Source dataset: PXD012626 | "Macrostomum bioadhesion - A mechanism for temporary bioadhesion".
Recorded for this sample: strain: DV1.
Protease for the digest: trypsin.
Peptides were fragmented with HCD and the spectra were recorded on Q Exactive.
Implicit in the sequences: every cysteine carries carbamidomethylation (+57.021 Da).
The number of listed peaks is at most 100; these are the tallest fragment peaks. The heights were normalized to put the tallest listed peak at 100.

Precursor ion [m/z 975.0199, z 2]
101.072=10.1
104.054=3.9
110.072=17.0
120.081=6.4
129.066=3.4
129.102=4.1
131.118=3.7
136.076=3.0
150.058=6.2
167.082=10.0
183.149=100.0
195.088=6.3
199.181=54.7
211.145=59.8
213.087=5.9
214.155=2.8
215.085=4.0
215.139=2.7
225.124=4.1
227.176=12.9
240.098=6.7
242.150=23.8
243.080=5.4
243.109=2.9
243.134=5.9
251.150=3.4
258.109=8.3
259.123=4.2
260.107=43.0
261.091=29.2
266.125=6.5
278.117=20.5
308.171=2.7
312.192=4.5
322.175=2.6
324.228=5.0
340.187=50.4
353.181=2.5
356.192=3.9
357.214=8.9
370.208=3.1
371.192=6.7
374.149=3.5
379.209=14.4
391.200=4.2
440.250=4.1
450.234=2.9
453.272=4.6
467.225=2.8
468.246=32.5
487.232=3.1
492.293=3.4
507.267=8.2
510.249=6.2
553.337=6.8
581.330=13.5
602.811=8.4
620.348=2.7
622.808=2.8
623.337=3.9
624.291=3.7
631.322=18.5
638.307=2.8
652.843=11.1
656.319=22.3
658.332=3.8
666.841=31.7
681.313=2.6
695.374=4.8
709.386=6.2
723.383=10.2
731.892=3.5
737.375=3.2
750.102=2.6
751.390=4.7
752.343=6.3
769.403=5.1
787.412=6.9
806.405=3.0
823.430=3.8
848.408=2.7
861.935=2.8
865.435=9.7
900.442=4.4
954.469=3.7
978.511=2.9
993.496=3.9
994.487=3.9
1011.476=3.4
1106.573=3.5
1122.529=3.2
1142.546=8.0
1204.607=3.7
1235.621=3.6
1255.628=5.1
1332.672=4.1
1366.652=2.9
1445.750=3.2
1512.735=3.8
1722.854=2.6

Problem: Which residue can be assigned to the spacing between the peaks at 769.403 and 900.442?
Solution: The interval measures 131.039 and matches methionine (M), residue mass 131.040.

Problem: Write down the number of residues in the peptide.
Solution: The peptide is 17 residues long.

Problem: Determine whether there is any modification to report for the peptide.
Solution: No, none to report.

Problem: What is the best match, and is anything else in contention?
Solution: LIPLEQLNQMLHGAIQM
Estimated confidence: high, 99%

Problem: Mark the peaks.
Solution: a2 = 199.181; int. PLE = 340.187; y2-H2O = 260.107; int. PLEQ = 468.246; y2-NH3 = 261.091; int. GAI = 242.150; y6 = 656.319; y2 = 278.117; immonium H = 110.072; int. LHGA = 379.209; int. PLEQL = 581.330; b2 = 227.176; immonium Q = 101.072; y10 = 1142.546; int. LEQ = 371.192; int. HGA = 266.125; int. QMLH = 510.249; y1 = 150.058; y11 = 1255.628; y7 = 769.403; b3 = 324.228; int. PLEQLN = 695.374; int. IPLE = 453.272; y8 = 900.442; y3 = 391.200; int. QLN = 356.192; immonium M = 104.054; y13 = 1512.735; int. NQM = 374.149; y9-NH3 = 1011.476; int. LNQM = 487.232; int. GAIQ = 370.208; y12-NH3 = 1366.652; y15²⁺ = 861.935; int. LHG = 308.171; int. PLE-H2O = 322.175; y15 = 1722.854; int. LEQ-H2O = 353.181

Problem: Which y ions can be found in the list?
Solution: y1, y2, y3, y6, y7, y8, y10, y11, y13 and y15.

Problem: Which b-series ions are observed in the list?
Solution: b2 and b3.

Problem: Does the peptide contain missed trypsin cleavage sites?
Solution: The peptide contains none.